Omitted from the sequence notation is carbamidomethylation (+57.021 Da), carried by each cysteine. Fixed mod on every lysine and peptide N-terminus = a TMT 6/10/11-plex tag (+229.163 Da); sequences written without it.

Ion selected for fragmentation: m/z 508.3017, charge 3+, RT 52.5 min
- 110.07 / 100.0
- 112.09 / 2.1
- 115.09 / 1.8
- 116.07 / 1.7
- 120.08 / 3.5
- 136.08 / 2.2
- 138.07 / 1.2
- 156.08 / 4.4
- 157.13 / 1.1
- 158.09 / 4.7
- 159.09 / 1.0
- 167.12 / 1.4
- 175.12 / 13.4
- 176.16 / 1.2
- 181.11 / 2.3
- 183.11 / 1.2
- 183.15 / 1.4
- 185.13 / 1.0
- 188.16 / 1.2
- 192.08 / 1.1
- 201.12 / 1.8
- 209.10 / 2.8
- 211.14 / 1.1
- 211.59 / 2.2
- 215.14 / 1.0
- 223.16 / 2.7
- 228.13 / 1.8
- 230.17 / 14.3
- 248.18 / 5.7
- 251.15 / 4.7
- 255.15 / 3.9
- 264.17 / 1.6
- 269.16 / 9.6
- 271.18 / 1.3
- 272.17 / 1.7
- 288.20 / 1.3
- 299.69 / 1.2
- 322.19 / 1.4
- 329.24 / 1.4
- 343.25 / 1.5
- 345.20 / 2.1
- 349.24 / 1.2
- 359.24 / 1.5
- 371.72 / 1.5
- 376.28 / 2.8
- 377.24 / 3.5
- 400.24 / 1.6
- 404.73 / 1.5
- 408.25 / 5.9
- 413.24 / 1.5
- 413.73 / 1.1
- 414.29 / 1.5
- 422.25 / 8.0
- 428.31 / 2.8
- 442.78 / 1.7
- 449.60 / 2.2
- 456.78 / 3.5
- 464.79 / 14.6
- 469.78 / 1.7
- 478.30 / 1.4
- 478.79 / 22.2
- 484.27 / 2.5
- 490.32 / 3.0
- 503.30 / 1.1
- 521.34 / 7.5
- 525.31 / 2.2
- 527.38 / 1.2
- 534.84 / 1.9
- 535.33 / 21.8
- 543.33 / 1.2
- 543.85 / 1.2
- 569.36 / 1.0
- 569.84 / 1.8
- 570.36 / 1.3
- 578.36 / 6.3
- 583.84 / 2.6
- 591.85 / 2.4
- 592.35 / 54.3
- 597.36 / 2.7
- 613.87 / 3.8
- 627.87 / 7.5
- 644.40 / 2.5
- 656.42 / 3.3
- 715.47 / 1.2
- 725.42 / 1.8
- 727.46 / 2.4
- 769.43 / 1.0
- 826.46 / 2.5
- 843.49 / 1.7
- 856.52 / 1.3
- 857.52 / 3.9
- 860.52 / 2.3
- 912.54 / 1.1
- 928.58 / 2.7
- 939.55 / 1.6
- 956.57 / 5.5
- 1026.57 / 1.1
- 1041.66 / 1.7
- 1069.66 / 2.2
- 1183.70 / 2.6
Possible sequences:
1) DRIQTLINAHL	0.99
Modified residues: only the fixed ones | Chemical formula: C64[13C]4H116N19[15N]O19 | Backbone bonds with an ion: 8 of 10 | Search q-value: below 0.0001 | Neutral mass: 1521.883 Da | Order taken from the database: I3-Q4, H10-L11
Marked peaks: 110.07 = Imm-H, 592.35 = b8(2+), 478.79 = b6(2+), 535.33 = b7(2+), 230.17 = tag ion, 269.16 = y2, 422.25 = b5(2+), 627.87 = b9(2+), 956.57 = b6, 251.15 = b2(2+), 209.10 = int AH, 928.58 = a6, 597.36 = b3-NH3, 1183.70 = b8, 583.84 = b8-NH3(2+), 484.27 = b2-NH3, 826.46 = b5-NH3, 181.11 = int AH-CO, 1069.66 = b7, 345.20 = b1, 112.09 = Imm-R-NH3, 725.42 = b4-NH3, 228.13 = int IN, 1041.66 = a7, 843.49 = b5, 469.78 = b6-H2O(2+), 939.55 = b6-NH3, 371.72 = b4(2+), 413.24 = b5-H2O(2+), 322.19 = y3-H2O, 413.73 = b5-NH3(2+), 215.14 = int TL

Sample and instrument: Species sampled: Synechococcus elongatus PCC 7942 = FACHB-805. Recorded for this sample: strain: PCC 7942. Protein cleavage by trypsin. Data were collected on Q Exactive HF.